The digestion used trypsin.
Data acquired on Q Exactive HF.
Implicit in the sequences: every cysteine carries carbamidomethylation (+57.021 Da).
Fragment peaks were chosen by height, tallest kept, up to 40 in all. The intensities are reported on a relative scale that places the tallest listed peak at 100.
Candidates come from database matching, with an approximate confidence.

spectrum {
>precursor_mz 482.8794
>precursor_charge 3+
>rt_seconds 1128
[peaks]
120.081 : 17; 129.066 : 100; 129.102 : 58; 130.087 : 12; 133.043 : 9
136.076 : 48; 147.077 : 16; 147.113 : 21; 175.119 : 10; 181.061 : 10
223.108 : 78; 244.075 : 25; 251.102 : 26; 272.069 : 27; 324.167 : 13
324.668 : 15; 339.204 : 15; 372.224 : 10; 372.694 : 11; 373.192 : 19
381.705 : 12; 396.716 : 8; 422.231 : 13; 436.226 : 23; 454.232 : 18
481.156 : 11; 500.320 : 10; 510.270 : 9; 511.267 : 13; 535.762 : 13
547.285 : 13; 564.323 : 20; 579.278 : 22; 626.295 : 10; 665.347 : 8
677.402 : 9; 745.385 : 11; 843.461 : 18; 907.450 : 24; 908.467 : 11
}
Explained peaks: 147.113 = y1 +K, 436.226 = y4 +AAM[Oxidation], 564.323 = y5 +K, 677.402 = y6 +I, 339.204 = y6++, 396.716 = y7++ +D, 907.450 = y8 +D, 454.232 = y8++, 535.762 = y9++ +Y, 579.278 = y10++ +S, 129.102 = y1-H2O, 130.087 = y1-NH3, 372.224 = y4-CH4SO, 500.320 = y5-CH4SO, 547.285 = y5-NH3, 843.461 = y8-CH4SO, 422.231 = y8-CH4SO++, 272.069 = b2-H2O, 481.156 = internal SYDD, 133.043 = imm C(cam), 136.076 = imm Y
Call: ECSYDDIKAAM[Oxidation]K
Probability correct: 99%
Elemental formula: C59H95N15O23S2
Intensity explained: 49%
Bond coverage: 8 of 11